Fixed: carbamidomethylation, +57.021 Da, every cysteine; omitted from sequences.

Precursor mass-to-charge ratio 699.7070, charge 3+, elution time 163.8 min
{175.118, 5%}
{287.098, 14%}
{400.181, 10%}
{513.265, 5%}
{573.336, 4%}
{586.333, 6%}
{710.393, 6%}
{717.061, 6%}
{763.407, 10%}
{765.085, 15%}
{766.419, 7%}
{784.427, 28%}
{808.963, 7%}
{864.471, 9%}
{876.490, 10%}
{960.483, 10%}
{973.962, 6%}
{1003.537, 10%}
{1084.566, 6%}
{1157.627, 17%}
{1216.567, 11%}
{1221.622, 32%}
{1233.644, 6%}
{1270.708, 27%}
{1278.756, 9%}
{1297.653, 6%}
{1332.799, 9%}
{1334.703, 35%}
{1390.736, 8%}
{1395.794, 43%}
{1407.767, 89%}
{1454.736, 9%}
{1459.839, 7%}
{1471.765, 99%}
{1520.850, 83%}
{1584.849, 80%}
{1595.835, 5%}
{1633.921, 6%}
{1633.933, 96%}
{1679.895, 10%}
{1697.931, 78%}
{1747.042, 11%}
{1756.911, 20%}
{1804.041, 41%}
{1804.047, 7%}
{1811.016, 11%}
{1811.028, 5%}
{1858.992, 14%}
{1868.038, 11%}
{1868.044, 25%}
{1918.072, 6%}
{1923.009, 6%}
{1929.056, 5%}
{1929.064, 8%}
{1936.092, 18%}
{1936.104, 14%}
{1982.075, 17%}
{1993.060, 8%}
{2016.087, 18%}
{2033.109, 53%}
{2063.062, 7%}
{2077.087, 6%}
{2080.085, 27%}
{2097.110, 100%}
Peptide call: DNGLLLHIHRAM(+15.99)HAVLDR
Confidence: very strong, 99%
Modifications: oxidation on M12 | Molecular formula: C90H149N31O25S | Calculated monoisotopic mass: 2096.1062 Da | Matched intensity: 68% | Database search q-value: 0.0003 | From protein: Ribulose bisphosphate carboxylase large chain (rbcL, P34915) | Organism: Physcomitrium patens | Neutral mass: 2096.099 Da
What each peak is:
- y1, 175.118
- b3, 287.098
- b4, 400.181
- b5, 513.265
- y5, 573.336
- y6, 710.393
- b7, 763.407
- y8-CH4SO, 864.471
- b8, 876.490
- y9, 1084.566
- y10-CH4SO, 1157.627
- y10, 1221.622
- y11-CH4SO, 1270.708
- y11, 1334.703
- y12-CH4SO, 1407.767
- y12-NH3, 1454.736
- y12, 1471.765
- y13-CH4SO, 1520.850
- y13, 1584.849
- y14-CH4SO, 1633.933
- y14, 1697.931
- y16-CH4SO, 1804.041
- y15, 1811.016
- b17-CH4SO, 1858.992
- y16, 1868.044
- y17-CH4SO, 1918.072
- b17, 1923.009
- y17, 1982.075
- parent, 2097.110

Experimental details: The origin of the sample is Physcomitrium patens. The peptides come from proteins digested with trypsin. Spectra from LTQ Orbitrap Velos.